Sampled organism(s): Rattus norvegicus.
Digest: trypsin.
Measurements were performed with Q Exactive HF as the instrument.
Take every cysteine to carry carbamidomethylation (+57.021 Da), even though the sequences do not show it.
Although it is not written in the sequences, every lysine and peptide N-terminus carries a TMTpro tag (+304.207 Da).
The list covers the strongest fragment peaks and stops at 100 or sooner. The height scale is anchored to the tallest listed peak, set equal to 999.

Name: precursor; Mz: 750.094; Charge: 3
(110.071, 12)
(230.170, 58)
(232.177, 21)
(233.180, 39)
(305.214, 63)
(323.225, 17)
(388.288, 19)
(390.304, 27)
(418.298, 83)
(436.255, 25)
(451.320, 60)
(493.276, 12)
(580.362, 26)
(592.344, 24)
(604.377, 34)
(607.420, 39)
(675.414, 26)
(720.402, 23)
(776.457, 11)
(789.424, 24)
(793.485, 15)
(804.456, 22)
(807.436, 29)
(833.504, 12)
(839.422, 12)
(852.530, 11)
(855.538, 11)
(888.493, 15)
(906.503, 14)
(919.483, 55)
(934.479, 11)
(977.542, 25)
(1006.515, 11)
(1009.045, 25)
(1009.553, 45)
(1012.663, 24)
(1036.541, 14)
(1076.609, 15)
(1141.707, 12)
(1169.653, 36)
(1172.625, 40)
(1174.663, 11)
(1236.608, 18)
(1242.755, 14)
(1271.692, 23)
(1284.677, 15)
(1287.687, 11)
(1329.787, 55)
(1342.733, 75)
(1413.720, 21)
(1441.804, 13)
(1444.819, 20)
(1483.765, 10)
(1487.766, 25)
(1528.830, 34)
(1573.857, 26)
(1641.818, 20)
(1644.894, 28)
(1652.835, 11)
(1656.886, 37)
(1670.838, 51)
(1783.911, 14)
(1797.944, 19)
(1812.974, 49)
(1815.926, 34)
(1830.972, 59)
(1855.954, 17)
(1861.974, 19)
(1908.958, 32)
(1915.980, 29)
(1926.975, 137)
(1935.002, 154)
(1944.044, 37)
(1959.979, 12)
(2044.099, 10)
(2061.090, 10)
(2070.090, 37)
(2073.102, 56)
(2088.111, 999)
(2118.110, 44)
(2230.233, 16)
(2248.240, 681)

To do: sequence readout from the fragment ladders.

The precursor is at m/z 750.094, its charge is 3+, and its neutral mass is 2247.260 Da.

In the y series, reading runs from the C-terminus and begins at water plus a proton (19.018):
y1 451.320: +432.302 = K(+304.21)
y2 580.362: +129.042 = E
y3 1012.663: +432.301 = K(+304.21)
y4 1141.707: +129.044 = E
y5 1242.755: +101.048 = T
y6 1329.787: +87.032 = S
y7 1444.819: +115.032 = D
y8 1573.857: +129.038 = E
y9 1644.894: +71.037 = A
y10 1830.972: +186.078 = W
From the final y ion to the whole peptide (MH+): 417.30 = L/I with the terminal +304.21

Beginning at a proton (1.007), read the b ions from the N-terminus:
b1 418.298: +417.291 = L/I with the terminal +304.21
b2 604.377: +186.079 = W
b3 675.414: +71.037 = A
b4 804.456: +129.042 = E
b5 919.483: +115.027 = D
b6 1006.515: +87.032 = S
b8 1236.608: +230.093 = possibly E + T, or M + V
b10 1797.944: +561.336 = possibly E + K(+304.21)
From the final b ion to the whole peptide (MH+ minus water): 432.31 = K(+304.21)

LWAEDSTEKEK matches; calculated mass 2247.257 Da. The mass differences alone cannot distinguish L from I.

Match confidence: 99%
Fragment assignments:
whole tag: 305.214
a1: 390.304
b1: 418.298
y1: 451.320
y2: 580.362
b2: 604.377
b3: 675.414
a4: 776.457
b4: 804.456
b5: 919.483
b6: 1006.515
y3: 1012.663
y4: 1141.707
b8: 1236.608
y5: 1242.755
y6: 1329.787
y7: 1444.819
y8: 1573.857
y9: 1644.894
b10: 1797.944
y10-H2O: 1812.974
y10: 1830.972